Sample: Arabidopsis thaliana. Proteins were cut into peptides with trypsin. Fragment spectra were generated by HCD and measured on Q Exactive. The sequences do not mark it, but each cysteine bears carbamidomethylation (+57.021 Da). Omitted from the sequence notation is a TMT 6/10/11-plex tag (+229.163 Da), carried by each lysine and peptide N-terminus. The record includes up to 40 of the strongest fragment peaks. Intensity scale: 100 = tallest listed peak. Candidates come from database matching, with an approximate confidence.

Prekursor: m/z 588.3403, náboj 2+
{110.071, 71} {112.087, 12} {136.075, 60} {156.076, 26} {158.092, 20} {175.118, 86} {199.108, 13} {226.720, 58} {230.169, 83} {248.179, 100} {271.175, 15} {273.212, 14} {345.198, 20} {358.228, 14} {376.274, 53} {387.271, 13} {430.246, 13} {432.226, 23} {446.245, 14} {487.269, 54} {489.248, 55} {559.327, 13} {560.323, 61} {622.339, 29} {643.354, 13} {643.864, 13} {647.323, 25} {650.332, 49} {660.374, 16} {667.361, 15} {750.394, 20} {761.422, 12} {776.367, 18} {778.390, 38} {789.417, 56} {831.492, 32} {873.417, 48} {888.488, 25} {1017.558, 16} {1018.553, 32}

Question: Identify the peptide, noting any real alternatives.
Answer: DTITEVLR (confidence 99%)

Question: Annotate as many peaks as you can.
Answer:
112.09 Imm-R-NH3
158.09 y1-NH3
175.12 y1
230.17 tag ion
271.18 y2-NH3
345.20 b1
387.27 y3
446.25 b2
559.33 b3
660.37 b4
761.42 a5
789.42 b5
831.49 y7
888.49 b6

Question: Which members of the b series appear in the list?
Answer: b1, b2, b3, b4, b5 and b6.

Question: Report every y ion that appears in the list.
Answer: y1, y3 and y7.